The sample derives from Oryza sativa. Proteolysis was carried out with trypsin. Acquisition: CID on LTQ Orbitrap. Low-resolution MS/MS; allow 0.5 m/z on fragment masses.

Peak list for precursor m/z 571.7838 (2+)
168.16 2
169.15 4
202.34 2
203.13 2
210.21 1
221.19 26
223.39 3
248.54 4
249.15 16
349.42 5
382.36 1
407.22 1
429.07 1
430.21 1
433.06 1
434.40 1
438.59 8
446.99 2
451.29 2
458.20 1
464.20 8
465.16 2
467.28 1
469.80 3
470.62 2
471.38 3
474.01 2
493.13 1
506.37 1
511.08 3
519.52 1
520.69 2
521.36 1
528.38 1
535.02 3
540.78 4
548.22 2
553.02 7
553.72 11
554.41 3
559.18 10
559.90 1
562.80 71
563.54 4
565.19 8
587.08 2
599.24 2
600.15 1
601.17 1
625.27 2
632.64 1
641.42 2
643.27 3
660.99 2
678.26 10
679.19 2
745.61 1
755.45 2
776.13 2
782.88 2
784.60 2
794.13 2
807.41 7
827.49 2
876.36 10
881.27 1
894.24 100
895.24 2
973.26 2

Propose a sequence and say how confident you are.
TFSETLDTTK (confidence 0.99)

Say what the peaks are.
- y8, 894.24
- precursor-H2O++, 562.80
- a2, 221.19
- b2, 249.15
- y6, 678.26
- y5-H2O, 559.18
- y8-H2O, 876.36
- y4, 464.20
- y7, 807.41
- y3, 349.42
- b5-H2O, 548.22
- y8 13C, 895.24

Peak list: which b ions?
b2.